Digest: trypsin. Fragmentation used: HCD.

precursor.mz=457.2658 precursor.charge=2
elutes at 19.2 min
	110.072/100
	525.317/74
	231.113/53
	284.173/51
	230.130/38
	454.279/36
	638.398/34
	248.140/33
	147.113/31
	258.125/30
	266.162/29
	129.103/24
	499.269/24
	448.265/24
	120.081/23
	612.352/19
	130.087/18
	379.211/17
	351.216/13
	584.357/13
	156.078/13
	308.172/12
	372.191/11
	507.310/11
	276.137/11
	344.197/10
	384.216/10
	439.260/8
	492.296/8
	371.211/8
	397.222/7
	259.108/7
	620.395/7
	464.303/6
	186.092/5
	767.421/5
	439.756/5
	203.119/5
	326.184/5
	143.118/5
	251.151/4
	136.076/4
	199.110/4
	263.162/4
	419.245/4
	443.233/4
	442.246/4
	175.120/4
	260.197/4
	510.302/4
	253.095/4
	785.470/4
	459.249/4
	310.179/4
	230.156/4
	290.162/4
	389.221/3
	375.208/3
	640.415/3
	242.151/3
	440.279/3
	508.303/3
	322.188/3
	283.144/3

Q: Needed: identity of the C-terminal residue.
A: K = lysine.

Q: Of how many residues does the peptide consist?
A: It has 8 residues.

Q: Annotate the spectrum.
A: y1 = 147.11; y2 = 284.17; y4 = 454.28; y5 = 525.32; y5^2+ = 263.16; y6 = 638.40; y7 = 785.47; b2 = 276.14; b3 = 389.22; b7 = 767.42; b7^2+ = 384.22; y1-H2O = 129.10; y1-NH3 = 130.09; y2-H2O = 266.16; b2-H2O = 258.13; b2-NH3 = 259.11; b3-H2O = 371.21; b3-NH3 = 372.19; b4-H2O = 442.25; b4-NH3 = 443.23; b5-H2O = 499.27; b6-H2O = 612.35; b7-H2O^2+ = 375.21; a2 = 248.14; p-H2O^2+ = 448.27; internal-IAG = 242.15; internal-LH = 251.15; internal-GLH = 308.17; internal-AGLH = 379.21; H immonium = 110.07; F immonium = 120.08

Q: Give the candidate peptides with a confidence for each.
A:
- QFIAGLHK (very high, 99%)

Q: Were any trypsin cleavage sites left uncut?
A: No.